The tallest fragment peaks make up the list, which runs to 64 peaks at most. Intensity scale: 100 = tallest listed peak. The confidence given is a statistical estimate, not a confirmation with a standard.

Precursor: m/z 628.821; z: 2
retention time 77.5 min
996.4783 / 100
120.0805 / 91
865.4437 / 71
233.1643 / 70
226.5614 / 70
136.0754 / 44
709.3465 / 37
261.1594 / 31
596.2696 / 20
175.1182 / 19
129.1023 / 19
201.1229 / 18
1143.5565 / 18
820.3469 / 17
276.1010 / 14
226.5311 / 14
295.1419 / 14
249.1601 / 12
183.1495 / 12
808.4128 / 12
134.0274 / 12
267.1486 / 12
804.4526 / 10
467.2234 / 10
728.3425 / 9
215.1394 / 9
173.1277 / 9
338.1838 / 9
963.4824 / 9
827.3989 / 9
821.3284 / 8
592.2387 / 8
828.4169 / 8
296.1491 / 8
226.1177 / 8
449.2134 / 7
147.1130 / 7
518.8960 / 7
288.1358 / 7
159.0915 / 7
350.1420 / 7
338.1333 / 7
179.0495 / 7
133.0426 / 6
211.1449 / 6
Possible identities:
1. IFMGVIEEYR, probability 99%
Mods: none; Elemental formula: C58H89N13O16S; Explained intensity: 60%; From protein: Uncharacterized protein (CBS1_03155, A0ABX5QQW2); Residues: 43-52; Order not fixed by the main ion series: none
Identified fragments: 120.0805 imm. F; 136.0754 imm. Y; 175.1182 y(1); 233.1643 a(2); 261.1594 b(2); 288.1358 MGV internal; 338.1838 y(2); 449.2134 b(4); 467.2234 y(3); 596.2696 y(4); 709.3465 y(5); 808.4128 y(6); 865.4437 y(7); 996.4783 y(8); 1143.5565 y(9)

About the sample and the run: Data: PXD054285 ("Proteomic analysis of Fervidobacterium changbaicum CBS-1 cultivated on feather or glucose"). The specimen is from Fervidobacterium changbaicum. Bead-beating protein extraction, short SDS-PAGE migration, single band excision, cysteine alkylation, trypsin digestion; Exploris 480 data-dependent acquisition, label-free spectral counting. Recorded for this sample: strain: CBS-1; genome: CP026721. The digestion used trypsin. Spectrometer: Orbitrap Exploris 480.